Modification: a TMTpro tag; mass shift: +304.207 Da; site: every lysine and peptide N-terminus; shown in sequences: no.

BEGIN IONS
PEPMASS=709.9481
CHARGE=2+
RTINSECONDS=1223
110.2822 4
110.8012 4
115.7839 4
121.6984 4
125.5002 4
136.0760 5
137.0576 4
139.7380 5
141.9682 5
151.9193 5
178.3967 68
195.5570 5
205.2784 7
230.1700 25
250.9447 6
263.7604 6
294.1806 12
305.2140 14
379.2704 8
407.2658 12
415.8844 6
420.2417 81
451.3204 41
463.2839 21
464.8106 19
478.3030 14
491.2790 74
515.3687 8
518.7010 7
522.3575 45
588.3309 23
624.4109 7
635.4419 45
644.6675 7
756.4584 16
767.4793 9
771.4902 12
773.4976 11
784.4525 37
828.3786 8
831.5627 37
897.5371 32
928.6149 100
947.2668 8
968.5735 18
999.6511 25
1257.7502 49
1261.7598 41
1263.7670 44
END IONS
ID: DAPPVIAK
ID confidence: confident, 99%
Modifications: only the fixed ones
Matched intensity: 63%
Bond coverage: 6 of 7
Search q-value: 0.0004
Source protein: Bromodomain-containing factor 1 (BDF1, P35817)
Residues: 258-265
Assigned peaks: int PPV 294.1806; tag ion 305.2140; int PPVI 407.2658; b(1)+ 420.2417; y(1)+ 451.3204; a(2)+ 463.2839; y(6)++ 464.8106; int PPVIA 478.3030; b(2)+ 491.2790; y(2)+ 522.3575; b(3)+ 588.3309; y(3)+ 635.4419; a(5)+ 756.4584; b(5)+ 784.4525; y(5)+ 831.5627; b(6)+ 897.5371; y(6)+ 928.6149; b(7)+ 968.5735; y(7)+ 999.6511

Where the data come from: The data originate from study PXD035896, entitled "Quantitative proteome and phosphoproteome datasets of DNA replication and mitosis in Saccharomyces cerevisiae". The sample material stems from Saccharomyces cerevisiae. The sample: strain: W303; material: cells; genotype: wild type; medium: YEPD (yeast extract, peptone, glucose); method: TMT isobaric labelling. Digestion of the proteins employed trypsin. Ions fragmented via HCD.